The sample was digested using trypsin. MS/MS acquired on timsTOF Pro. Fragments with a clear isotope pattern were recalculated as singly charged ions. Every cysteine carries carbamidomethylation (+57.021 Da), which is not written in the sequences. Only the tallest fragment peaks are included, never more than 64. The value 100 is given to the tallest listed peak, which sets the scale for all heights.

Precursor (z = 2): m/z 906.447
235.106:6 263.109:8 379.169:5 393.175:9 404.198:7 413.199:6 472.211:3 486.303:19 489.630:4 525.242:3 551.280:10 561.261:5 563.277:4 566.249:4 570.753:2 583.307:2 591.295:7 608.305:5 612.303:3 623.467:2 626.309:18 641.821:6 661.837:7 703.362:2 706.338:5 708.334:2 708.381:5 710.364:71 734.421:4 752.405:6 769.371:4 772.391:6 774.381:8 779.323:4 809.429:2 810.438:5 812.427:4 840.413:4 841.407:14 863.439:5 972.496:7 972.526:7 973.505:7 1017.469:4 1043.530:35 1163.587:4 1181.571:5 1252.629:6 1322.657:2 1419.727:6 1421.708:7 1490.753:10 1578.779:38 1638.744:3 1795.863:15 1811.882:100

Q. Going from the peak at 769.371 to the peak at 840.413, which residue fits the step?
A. It works out to 71.042, which fits alanine (A) (residue mass 71.037).

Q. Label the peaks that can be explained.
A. 486.303 -> y4; 752.405 -> y6; 809.429 -> y7; 972.496 -> y8; 1043.530 -> y9; 626.309 -> y11^2; 1322.657 -> y12; 661.837 -> y12^2; 1419.727 -> y13; 710.364 -> y13^2; 1490.753 -> y14; 235.106 -> b2; 393.175 -> b4; 561.261 -> b6; 769.371 -> b8; 840.413 -> b9; 472.211 -> b5-18; 1811.882 -> prec; 973.505 -> y8 M+1

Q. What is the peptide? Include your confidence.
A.
#1 SFSAPAAHAYGHETPLR (confidence 99%)

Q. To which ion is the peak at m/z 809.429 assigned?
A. m/z 809.429 is y7: the last 7 residues (GHETPLR), charge 1+.

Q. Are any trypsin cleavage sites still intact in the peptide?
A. No, none.

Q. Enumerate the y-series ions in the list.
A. y4, y6, y7, y8, y9, y11, y12, y13 and y14.

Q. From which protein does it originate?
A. Tensin-1 (Tns1, E9Q0S6), residues 1201 to 1217.